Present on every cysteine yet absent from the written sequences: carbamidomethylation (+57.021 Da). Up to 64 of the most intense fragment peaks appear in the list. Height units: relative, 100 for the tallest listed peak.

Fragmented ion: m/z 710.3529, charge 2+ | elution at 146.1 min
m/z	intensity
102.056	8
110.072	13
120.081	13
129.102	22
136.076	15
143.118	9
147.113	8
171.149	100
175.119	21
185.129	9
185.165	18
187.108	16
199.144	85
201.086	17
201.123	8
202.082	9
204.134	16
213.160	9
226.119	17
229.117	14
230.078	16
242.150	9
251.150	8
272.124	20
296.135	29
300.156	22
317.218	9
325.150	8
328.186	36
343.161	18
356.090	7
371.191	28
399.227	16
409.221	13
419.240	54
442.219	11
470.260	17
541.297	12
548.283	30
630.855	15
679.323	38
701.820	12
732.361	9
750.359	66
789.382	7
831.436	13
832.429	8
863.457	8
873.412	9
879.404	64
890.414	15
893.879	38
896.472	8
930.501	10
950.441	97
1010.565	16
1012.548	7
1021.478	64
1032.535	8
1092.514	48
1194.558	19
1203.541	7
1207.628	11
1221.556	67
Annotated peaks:
mz,ion
175.12,y1+
419.24,y3+
548.28,y4+
679.32,y5+
750.36,y6+
879.40,y7+
950.44,y8+
1021.48,y9+
1092.51,y10+
1221.56,y11+
199.14,b2+
328.19,b3+
399.23,b4+
470.26,b5+
541.30,b6+
1203.54,y11-H2O+
171.15,a2+
201.09,internal-EA
201.12,internal-VE-CO
229.12,internal-VE
272.12,internal-EAA
300.16,internal-VEA
343.16,internal-EAAA
371.19,internal-VEAA
102.06,immonium E
120.08,immonium F
Suggested sequence: VVEAAAEAMEPFR
ID confidence: high
Theoretical neutral mass: 1418.6864 Da | Mass error: +3.4 ppm | Intensity explained: 67% | Cleavages seen: 10 of 12 | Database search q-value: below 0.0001 | Stretches of unproven order: P11-F12

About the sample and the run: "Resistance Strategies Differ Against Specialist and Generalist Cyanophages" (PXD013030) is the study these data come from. Sample details: organism: Synechococcus; treatment: cyanophage infection. The protein sample was treated with trypsin for digestion. Instrument: Q Exactive (fragmentation by HCD).